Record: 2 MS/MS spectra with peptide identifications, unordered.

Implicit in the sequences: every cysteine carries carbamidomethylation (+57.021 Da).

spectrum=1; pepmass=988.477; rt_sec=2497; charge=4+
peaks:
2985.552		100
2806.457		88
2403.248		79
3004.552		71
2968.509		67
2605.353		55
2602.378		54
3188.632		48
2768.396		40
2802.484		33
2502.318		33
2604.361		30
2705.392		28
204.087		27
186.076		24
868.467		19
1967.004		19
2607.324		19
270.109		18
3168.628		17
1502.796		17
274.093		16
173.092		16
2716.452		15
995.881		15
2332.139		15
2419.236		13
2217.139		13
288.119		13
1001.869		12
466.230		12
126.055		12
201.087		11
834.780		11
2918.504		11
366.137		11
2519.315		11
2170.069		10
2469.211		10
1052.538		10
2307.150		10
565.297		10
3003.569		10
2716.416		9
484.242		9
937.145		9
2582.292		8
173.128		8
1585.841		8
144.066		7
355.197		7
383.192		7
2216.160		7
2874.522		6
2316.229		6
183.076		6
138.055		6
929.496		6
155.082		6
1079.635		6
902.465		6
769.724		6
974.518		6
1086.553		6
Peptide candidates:
1. EASITVSVLHGTHSGPSYTPVPGSTRPIR + O-linked sugar of composition HexNAc1Hex1NeuAc2 (+947.323 Da) (site open) [0.90]
Ions assigned: 2403.248 y23, 2502.318 y24, 204.087 oxonium HexNAc, 186.076 oxonium HexNAc-H2O, 868.467 y25^3, 1967.004 y19, 270.109 b3-H2O, 274.093 oxonium NeuAc-H2O, 173.092 a2, 2716.452 y26, 2217.139 y21, 288.119 b3, 1001.869 Y0^3, 201.087 b2, 834.780 y24^3, 366.137 oxonium HexHexNAc, 1052.538 y20^2, 3003.569 Y0, 484.242 b5-H2O, 144.066 oxonium HexNAc fragment, 383.192 b4-H2O, 2874.522 y28, 2316.229 y22, 183.076 b2-H2O, 138.055 oxonium HexNAc fragment, 1079.635 y10

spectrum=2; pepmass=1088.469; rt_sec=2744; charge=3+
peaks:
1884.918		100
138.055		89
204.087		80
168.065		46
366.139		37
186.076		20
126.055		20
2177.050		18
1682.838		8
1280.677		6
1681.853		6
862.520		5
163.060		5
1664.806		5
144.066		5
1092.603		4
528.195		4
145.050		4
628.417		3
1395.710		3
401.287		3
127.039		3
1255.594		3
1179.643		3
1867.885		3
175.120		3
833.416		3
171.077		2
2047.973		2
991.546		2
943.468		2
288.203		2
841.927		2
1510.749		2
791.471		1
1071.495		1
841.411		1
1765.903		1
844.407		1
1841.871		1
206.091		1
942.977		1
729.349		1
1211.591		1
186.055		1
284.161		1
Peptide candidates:
1. TAN(+1581.56)DTSTEAYNLLLR [0.90]
Ions assigned: 1884.918 Y1, 138.055 oxonium HexNAc fragment, 204.087 oxonium HexNAc, 168.065 oxonium HexNAc-2H2O, 366.139 oxonium HexHexNAc, 186.076 oxonium HexNAc-H2O, 1280.677 y11, 1681.853 Y0, 862.520 y7, 144.066 oxonium HexNAc fragment, 1092.603 y9, 528.195 oxonium Hex2HexNAc, 628.417 y5, 1395.710 y12, 401.287 y3, 1179.643 y10, 175.120 y1, 991.546 y8, 288.203 y2, 791.471 y6, 841.411 Y0^2, 942.977 Y1^2

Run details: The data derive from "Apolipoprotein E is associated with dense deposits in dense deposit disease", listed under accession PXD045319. Organism of origin: Homo sapiens. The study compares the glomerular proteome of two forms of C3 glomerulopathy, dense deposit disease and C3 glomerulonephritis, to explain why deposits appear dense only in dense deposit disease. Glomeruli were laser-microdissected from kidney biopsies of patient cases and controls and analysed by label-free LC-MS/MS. For digestion, trypsin was used.